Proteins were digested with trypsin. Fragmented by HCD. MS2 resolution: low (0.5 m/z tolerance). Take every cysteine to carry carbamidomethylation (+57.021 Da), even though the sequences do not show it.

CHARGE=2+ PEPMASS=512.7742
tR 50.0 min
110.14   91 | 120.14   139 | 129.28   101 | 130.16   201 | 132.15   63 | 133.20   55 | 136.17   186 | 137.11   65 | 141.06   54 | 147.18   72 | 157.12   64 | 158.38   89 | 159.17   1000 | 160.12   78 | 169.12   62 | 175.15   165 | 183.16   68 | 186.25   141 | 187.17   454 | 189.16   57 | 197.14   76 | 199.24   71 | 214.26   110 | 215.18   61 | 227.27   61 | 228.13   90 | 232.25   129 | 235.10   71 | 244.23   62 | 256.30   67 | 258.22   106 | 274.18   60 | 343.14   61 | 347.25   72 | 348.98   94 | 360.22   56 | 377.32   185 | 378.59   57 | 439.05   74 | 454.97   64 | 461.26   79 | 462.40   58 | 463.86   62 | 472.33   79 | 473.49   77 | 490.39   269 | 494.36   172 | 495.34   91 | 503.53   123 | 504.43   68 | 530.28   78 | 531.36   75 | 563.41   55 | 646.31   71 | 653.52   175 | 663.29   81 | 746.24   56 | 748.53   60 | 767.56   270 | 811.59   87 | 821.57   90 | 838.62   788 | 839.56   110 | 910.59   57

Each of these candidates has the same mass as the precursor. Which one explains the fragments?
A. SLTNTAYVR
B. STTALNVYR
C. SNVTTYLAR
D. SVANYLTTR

D, that is, SVANYLTTR. How many b and y ions does each candidate match? 2 for A, 2 for B, 2 for C and 8 for D.

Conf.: 0.99
Assigned peaks: 136.17 -> immonium Y, 157.12 -> y1-H2O+, 159.17 -> a2+, 169.12 -> b2-H2O+, 175.15 -> y1+, 187.17 -> b2+, 258.22 -> b3+, 360.22 -> y3-NH3+, 377.32 -> y3+, 472.33 -> y4-H2O+, 490.39 -> y4+, 653.52 -> y5+, 767.56 -> y6+, 821.57 -> y7-NH3+, 838.62 -> y7+, 839.56 -> y7+ iso1